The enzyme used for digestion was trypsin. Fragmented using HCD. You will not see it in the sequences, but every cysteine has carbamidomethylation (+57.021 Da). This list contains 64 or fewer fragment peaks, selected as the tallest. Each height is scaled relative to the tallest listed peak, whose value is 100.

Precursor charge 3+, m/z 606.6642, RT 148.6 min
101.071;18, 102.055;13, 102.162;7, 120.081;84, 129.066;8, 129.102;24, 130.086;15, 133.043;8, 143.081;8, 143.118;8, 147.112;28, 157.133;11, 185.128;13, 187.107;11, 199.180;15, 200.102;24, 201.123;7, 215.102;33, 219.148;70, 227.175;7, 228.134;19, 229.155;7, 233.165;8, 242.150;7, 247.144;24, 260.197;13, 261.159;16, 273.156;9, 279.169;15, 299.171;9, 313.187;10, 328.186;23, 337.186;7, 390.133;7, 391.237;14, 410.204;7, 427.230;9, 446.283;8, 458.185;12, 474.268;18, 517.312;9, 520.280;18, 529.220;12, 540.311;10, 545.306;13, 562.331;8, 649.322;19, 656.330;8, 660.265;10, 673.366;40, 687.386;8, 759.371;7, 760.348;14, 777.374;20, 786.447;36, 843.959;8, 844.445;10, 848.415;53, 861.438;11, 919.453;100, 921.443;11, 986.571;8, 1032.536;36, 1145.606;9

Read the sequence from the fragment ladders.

The precursor ion at m/z 606.6642 carries charge 3+, so its neutral mass is 1816.971 Da.

y ladder, starting at 19.018 for water plus a proton, read from the C-terminus:
y1 147.112: +128.094 = K
y2 260.197: +113.085 = L/I
y3 391.237: +131.040 = M
y4 520.280: +129.043 = E
y5 649.322: +129.042 = E
y6 777.374: +128.052 = Q
y7 848.415: +71.041 = A
y8 919.453: +71.038 = A
y9 1032.536: +113.083 = L/I
Difference between MH+ and the last y ion: 785.44 = residues not identified by this step

b series, reading in from the N-terminus, initial value a proton (1.007):
b2 247.144: +246.137 = a gap consistent with F + V
b? 474.268: +227.124 = a gap consistent with A + R, or L/I + N, or Q + V
b? 545.306: +71.038 = A
b? 673.366: +128.060 = Q
b? 786.447: +113.081 = L/I

Reading, N- to C-terminus: (246.137 Da)(227.124 Da)AQLLAAQEEMLK (unresolved stretches are given as masses). Leu and Ile weigh the same, so both are written L.

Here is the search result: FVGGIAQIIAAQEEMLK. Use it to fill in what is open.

246.137: FV, 246.137 by calculation
227.124: GGI, 227.127 by calculation
Calculated mass 1816.976 Da; observed 1816.971 Da.

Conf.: 0.99
Identified fragments: y(8) (919.453) | imm. F (120.081) | a(2) (219.148) | y(7) (848.415) | b(7) (673.366) | y(9) (1032.536) | b(8) (786.447) | y(1) (147.112) | b(2) (247.144) | int AQ (200.102) | y(1)-H2O (129.102) | y(6) (777.374) | y(5) (649.322) | int GGI (228.134) | y(4) (520.280) | imm. Q (101.071) | b(5) (474.268) | y(1)-NH3 (130.086) | int II-CO (199.180) | y(3) (391.237) | y(6)-NH3 (760.348) | imm. E (102.055) | y(2) (260.197) | int IA (185.128) | b(6) (545.306) | int AQEE (458.185) | int IA-CO (157.133) | int IAQ (313.187) | int GGIA (299.171) | a(6) (517.312) | int AA (143.081) | b(7)-NH3 (656.330) | y(6)-H2O (759.371) | int II (227.175) | int EEM (390.133) | int QI (242.150)